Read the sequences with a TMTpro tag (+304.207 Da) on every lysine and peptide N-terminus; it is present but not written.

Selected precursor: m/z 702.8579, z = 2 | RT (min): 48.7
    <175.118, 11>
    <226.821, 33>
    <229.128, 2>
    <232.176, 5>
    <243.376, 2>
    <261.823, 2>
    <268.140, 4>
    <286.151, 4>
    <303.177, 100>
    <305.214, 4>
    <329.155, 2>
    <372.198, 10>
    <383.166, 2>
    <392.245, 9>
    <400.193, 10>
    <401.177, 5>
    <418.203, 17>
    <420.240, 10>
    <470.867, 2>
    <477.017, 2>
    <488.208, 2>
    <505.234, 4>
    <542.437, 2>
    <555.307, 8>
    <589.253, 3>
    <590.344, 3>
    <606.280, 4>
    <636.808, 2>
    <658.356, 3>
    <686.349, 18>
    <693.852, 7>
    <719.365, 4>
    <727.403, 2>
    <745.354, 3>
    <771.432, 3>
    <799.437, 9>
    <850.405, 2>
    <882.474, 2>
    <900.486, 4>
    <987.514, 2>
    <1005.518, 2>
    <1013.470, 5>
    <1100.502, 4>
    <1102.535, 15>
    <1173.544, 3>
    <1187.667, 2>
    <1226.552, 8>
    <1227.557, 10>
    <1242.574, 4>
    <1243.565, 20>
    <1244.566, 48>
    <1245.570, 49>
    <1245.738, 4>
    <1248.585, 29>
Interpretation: SYMITSN[Deamidated]GAR (confident)
Modifications: deamidation on N7 | Formula: C53[13C]7H98N14[15N]2O20S | Monoisotopic mass: 1403.7040 Da | Matched intensity: 49% | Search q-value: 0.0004 | Order not fixed by the main ion series: G8-A9
Assigned peaks: 175.12 -> y1, 229.13 -> y2-NH3, 286.15 -> y3-NH3, 303.18 -> y3, 305.21 -> intact tag, 392.25 -> b1, 400.19 -> y4-H2O, 401.18 -> y4-NH3, 418.20 -> y4, 488.21 -> y5-NH3, 505.23 -> y5, 555.31 -> b2, 589.25 -> y6-NH3, 606.28 -> y6, 658.36 -> a3, 686.35 -> b3, 693.85 -> parent-H2O(2+), 719.37 -> y7, 771.43 -> a4, 799.44 -> b4, 850.41 -> y8, 882.47 -> b5-H2O, 900.49 -> b5, 987.51 -> b6, 1013.47 -> y9, 1102.54 -> b7

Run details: Peptides were produced with trypsin as the protease. Data were collected on Orbitrap Fusion Lumos.